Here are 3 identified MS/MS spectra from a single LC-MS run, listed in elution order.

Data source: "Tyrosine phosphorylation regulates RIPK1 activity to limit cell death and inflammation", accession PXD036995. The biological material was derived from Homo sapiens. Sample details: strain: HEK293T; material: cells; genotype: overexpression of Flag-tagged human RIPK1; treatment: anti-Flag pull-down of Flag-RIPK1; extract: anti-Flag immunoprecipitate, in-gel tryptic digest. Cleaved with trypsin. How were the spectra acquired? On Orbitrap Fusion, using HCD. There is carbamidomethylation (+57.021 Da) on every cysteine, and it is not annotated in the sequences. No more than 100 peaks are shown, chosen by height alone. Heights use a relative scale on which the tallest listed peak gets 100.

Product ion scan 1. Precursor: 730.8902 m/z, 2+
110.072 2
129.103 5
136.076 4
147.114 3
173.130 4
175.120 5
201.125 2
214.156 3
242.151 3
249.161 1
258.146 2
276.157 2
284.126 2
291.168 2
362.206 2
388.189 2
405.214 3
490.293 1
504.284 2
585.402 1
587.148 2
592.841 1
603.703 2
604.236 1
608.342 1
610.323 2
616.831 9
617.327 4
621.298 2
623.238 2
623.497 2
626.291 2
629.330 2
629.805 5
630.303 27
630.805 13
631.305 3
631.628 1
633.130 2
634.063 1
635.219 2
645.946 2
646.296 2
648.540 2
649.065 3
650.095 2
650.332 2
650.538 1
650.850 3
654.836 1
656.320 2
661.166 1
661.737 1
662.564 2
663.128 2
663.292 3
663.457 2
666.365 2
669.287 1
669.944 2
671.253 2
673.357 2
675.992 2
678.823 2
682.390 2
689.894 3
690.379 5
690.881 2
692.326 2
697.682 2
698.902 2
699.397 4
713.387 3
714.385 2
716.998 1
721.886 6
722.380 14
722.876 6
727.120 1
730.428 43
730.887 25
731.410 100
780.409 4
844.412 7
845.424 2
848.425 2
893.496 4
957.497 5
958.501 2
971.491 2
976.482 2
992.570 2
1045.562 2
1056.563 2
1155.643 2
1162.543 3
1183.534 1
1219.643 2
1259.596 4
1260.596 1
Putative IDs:
1. QLYVLGHEAM(+15.99)KR (99%)
Mass error: +3.6 ppm
Backbone bonds with an ion: 6 of 11
From protein: Ubiquitin-like modifier-activating enzyme 1 (UBA1, P22314)
Location: 58-69
Taxon: Homo sapiens
Ions assigned: 110.072 (imm H); 136.076 (imm Y); 175.120 (y1); 214.156 (a2); 242.151 (b2); 388.189 (b3-NH3); 405.214 (b3); 504.284 (b4); 610.323 (y10(2+)); 650.332 (y5); 721.886 (prec-H2O(2+)); 722.380 (prec-NH3(2+)); 722.876 (prec-NH3(2+)+i); 730.887 (prec(2+)); 780.409 (y7-CH4SO); 844.412 (y7); 893.496 (y8-CH4SO); 957.497 (y8); 958.501 (y8+i); 992.570 (y9-CH4SO); 1056.563 (y9)

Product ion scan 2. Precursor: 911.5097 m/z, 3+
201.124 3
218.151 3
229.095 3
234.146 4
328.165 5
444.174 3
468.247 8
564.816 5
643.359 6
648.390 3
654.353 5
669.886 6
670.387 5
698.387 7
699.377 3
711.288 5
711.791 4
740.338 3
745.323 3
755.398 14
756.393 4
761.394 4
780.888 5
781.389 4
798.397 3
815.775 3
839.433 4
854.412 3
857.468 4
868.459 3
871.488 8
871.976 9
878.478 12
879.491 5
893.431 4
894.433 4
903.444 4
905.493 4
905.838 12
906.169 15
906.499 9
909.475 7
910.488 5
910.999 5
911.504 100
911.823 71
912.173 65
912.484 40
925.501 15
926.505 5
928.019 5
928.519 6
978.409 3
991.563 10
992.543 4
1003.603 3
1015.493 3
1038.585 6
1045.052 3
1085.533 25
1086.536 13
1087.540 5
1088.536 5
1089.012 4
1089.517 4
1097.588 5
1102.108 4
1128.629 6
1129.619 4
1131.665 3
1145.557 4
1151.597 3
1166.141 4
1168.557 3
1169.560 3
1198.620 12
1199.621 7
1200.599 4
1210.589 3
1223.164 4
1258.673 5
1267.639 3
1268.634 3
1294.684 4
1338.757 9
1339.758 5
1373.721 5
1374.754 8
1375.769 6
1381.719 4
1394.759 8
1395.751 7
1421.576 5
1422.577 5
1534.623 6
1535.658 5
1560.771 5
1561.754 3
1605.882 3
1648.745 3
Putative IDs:
1. RPPSPIKFDLNEPLHLSFLQNAAK (90%)
Mass error: +9.6 ppm
Backbone bonds with an ion: 9 of 23
From protein: Ubiquitin-like modifier-activating enzyme 6 (UBA6, A0AVT1)
Location: 740-763
Taxon: Homo sapiens
Ions assigned: 201.124 (y2-NH3); 218.151 (y2); 564.816 (y10(2+)); 648.390 (b6); 669.886 (y12(2+)); 670.387 (y12(2+)+i); 871.488 (b15(2+)); 878.478 (y8); 905.493 (y16(2+)); 905.838 (prec-NH3(3+)); 906.169 (prec-NH3(3+)+i); 906.499 (prec-NH3(3+)+2i); 911.504 (prec(3+)); 928.019 (b16(2+)); 928.519 (b16(2+)+i); 991.563 (y9); 1038.585 (b9); 1045.052 (b18(2+)); 1128.629 (y10); 1338.757 (y12); 1339.758 (y12+i); 1394.759 (b12); 1395.751 (b12+i)

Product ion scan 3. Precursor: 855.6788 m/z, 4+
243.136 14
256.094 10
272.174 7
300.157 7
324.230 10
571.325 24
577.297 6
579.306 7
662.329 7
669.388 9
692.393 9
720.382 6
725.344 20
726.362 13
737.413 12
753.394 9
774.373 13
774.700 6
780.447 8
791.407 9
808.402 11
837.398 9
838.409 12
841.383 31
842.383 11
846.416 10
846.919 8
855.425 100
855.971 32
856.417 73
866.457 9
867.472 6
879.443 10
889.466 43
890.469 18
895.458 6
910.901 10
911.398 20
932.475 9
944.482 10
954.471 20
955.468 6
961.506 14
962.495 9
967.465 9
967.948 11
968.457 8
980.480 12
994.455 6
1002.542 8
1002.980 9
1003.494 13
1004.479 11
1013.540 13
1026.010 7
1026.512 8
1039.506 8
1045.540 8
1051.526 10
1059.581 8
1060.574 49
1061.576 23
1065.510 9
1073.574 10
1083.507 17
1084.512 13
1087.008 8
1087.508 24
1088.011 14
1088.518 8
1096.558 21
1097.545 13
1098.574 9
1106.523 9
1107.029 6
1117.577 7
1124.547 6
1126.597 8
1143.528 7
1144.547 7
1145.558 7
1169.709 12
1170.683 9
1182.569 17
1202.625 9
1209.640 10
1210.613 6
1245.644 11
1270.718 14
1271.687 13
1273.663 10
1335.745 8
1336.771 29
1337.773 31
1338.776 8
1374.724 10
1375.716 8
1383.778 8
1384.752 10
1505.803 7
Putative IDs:
1. LPELQGVETELCYNVNWTAEALPSAEETKK (90%)
Mass error: +7.6 ppm
Backbone bonds with an ion: 12 of 29
From protein: Phosphoribosylformylglycinamidine synthase (PFAS, O15067)
Location: 30-59
Taxon: Homo sapiens
Ions assigned: 720.382 (b7-NH3); 737.413 (b7); 866.457 (b8); 889.466 (y8); 890.469 (y8+i); 944.482 (y17(2+)); 1002.542 (y9); 1026.010 (y18(2+)); 1026.512 (y18(2+)+i); 1073.574 (y10); 1096.558 (b10); 1202.625 (y11); 1209.640 (b11); 1273.663 (y12); 1374.724 (y13); 1375.716 (y13+i)